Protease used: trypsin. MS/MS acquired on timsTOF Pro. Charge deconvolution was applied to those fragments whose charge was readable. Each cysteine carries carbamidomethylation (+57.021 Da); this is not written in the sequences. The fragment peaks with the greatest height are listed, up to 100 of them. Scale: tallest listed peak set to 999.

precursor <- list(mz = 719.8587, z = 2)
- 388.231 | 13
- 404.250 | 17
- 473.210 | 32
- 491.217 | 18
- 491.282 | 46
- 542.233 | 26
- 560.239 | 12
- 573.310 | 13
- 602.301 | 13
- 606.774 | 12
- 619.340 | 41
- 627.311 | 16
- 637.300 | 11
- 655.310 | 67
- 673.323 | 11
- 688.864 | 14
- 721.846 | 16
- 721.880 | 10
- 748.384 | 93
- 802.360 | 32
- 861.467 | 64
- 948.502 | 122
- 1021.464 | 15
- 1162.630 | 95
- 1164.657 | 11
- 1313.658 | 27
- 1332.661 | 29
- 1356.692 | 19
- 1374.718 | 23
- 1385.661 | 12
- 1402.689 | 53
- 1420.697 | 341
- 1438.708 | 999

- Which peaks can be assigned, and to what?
  404.250  y4
491.282  y5 +S
619.340  y6 +Q
748.384  y7 +E
861.467  y8 +L
948.502  y9 +S
1162.630  y10 +K[hydroxyisobutyryl]
491.217  b3 +EM[Oxidation]K[hydroxyisobutyryl]
573.310  y10-17^2
473.210  b3-18
560.239  b4-18
673.323  b5-18
802.360  b6-18
1438.708  parent

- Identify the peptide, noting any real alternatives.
  EM[Oxidation]K[hydroxyisobutyryl]SLEQSGSLK
Estimated probability: 0.90

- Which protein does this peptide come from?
  Lambda-crystallin homolog (Cryl1, Q99KP3), residues 52 to 63.

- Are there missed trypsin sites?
  None present.

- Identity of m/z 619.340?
  Peak at m/z 619.340, assigned y6: the last 6 residues (QSGSLK), charge 1+.